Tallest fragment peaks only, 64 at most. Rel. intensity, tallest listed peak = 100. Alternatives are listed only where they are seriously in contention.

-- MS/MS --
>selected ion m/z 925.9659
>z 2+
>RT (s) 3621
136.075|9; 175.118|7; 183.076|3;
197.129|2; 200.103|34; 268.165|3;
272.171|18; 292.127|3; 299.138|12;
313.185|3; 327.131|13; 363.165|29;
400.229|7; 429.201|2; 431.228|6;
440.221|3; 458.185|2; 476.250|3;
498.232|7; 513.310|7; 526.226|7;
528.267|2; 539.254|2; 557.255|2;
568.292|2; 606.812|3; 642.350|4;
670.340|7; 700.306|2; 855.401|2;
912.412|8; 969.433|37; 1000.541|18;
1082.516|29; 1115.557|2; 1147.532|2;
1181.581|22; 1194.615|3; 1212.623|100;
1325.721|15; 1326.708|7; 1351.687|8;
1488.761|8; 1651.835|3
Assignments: 175.118: y1 +R | 400.229: y4 +GPA | 513.310: y5 +I | 642.350: y6 +E | 1000.541: y10 | 1115.557: y11 +D | 1212.623: y12 +P | 606.812: y12++ | 1325.721: y13 +L | 1488.761: y14 +Y | 1651.835: y15 +Y | 200.103: b2 +AQ | 363.165: b3 +Y | 526.226: b4 +Y | 1194.615: y12-H2O | 183.076: b2-NH3 | 498.232: a4 | 268.165: int. IGP | 292.127: int. QY | 299.138: int. YY-CO | 327.131: int. YY | 458.185: int. PDGST | 136.075: imm. Y
Peptide call: AQYYLPDGSTIEIGPAR
ID confidence: 0.99
PTMs: none; Chemical formula: C83H127N21O27; Calculated monoisotopic mass: 1849.9210 Da; Cleavages seen: 10 of 16; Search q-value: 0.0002

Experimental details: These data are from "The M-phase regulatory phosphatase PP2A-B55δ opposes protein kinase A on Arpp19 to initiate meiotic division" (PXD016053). Source organism: Xenopus laevis. The proteins had been digested by trypsin. The peptides were measured on Q Exactive Plus.